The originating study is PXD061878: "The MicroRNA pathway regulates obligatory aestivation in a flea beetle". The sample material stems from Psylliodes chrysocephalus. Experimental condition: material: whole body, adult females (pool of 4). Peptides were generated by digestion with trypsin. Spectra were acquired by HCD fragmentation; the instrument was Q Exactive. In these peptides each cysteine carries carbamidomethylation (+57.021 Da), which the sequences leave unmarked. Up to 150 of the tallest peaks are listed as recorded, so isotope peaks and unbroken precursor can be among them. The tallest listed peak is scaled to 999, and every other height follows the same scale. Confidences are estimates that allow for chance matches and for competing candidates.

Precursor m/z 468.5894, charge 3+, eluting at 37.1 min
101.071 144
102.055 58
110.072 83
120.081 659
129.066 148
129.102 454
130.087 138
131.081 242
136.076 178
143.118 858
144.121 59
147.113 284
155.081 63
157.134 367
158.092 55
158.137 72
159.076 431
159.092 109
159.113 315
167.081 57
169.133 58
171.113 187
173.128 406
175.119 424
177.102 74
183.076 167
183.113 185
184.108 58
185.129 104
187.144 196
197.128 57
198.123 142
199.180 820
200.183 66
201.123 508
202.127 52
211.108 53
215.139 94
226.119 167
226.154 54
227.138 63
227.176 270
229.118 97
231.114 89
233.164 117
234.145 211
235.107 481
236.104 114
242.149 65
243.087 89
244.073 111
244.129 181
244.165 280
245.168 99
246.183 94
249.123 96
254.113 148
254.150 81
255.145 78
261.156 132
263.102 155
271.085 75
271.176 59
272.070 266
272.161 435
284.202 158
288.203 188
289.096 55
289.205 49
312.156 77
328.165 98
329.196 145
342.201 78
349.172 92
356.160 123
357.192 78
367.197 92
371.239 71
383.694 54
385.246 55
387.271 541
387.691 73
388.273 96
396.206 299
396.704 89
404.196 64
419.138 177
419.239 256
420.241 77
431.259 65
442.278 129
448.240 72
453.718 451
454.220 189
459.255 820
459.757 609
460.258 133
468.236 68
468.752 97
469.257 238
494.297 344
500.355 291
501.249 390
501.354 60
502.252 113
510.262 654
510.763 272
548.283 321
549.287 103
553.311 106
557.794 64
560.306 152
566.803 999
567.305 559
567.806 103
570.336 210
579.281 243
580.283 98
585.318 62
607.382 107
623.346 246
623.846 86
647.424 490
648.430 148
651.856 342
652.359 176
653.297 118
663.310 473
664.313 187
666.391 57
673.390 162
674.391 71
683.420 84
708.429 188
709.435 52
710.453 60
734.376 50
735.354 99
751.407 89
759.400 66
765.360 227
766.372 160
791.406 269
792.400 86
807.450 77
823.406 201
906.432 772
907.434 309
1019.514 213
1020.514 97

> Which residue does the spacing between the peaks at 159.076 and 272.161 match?
Difference 113.085, in line with leucine or isoleucine (L/I) (residue mass 113.084).

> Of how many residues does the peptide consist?
12 residues in total.

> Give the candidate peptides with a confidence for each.
TGILIDKDEFPR
Certainty: 99%

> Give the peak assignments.
- b10++, 566.80
- y7, 906.43
- imm. F, 120.08
- y8++, 510.26
- b10++ isotope, 567.31
- y5, 663.31
- y7++, 453.72
- b3, 272.16
- b2, 159.08
- y1, 175.12
- y11++, 651.86
- y4, 548.28
- y7 isotope, 907.43
- y6++, 396.21
- a3, 244.17
- y8++ isotope, 510.76
- y6, 791.41
- y3, 419.24
- y10++, 623.35
- a2, 131.08
- y8, 1019.51
- y7++ isotope, 454.22
- y5 isotope, 664.31
- y11++ isotope, 652.36
- y4 isotope, 549.29
- b10++ 2nd isotope, 567.81
- a3 isotope, 245.17
- y8 isotope, 1020.51
- y6++ isotope, 396.70
- y10++ isotope, 623.85
- b3-H2O, 254.15
- y2-NH3, 255.15
- int(LID), 342.20
- y3 isotope, 420.24
- y6-NH3++, 387.69
- b10-H2O++, 557.79
- imm. E, 102.06
- y1-NH3, 158.09
- b4, 385.25